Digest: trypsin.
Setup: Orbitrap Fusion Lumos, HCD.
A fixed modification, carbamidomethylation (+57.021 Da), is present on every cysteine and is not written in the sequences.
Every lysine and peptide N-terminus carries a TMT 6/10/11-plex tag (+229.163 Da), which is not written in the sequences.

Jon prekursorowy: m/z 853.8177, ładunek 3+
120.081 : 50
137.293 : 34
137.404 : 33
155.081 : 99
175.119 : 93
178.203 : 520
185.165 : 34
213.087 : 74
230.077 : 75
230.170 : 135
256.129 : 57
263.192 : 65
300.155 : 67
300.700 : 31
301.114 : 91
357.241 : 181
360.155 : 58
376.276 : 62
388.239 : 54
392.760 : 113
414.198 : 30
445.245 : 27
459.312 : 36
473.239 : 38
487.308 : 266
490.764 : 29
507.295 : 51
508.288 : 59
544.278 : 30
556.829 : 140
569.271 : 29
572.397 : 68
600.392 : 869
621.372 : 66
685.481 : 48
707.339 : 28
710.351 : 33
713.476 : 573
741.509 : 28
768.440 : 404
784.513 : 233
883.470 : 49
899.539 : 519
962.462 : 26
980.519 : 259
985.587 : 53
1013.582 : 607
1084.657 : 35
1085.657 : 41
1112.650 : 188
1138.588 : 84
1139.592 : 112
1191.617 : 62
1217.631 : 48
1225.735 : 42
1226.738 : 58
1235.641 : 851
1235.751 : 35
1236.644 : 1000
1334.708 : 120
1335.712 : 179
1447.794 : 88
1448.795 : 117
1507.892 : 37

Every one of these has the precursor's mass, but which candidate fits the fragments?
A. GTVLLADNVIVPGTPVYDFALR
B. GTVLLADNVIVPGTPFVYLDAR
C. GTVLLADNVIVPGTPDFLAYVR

(C)
Matches among the b and y ions: 17 for A, 17 for B and 20 for C.

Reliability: very strong, 99%
Annotated peaks: 120.081 is imm F, 155.081 is int(PG), 175.119 is y1, 213.087 is int(PD), 230.077 is int(DN), 230.170 is whole tag, 256.129 is int(PGT), 300.155 is int(LAD), 301.114 is int(ADN), 360.155 is int(PDF), 388.239 is b2, 414.198 is int(LADN), 459.312 is a3, 473.239 is int(PDFL), 487.308 is b3, 490.764 is y8 2+, 508.288 is y4, 544.278 is int(PDFLA), 572.397 is a4, 600.392 is b4, 621.372 is y5, 685.481 is a5, 707.339 is int(PDFLAY), 713.476 is b5, 768.440 is y6, 784.513 is b6, 883.470 is y7, 899.539 is b7, 980.519 is y8, 985.587 is a8, 1013.582 is b8, 1084.657 is a9, 1085.657 is a9 isotope, 1112.650 is b9, 1138.588 is y10, 1139.592 is y10 isotope, 1217.631 is y11-H2O, 1225.735 is b10, 1226.738 is b10 isotope, 1235.641 is y11, 1236.644 is y11 isotope, 1334.708 is y12, 1335.712 is y12 isotope, 1447.794 is y13, 1448.795 is y13 isotope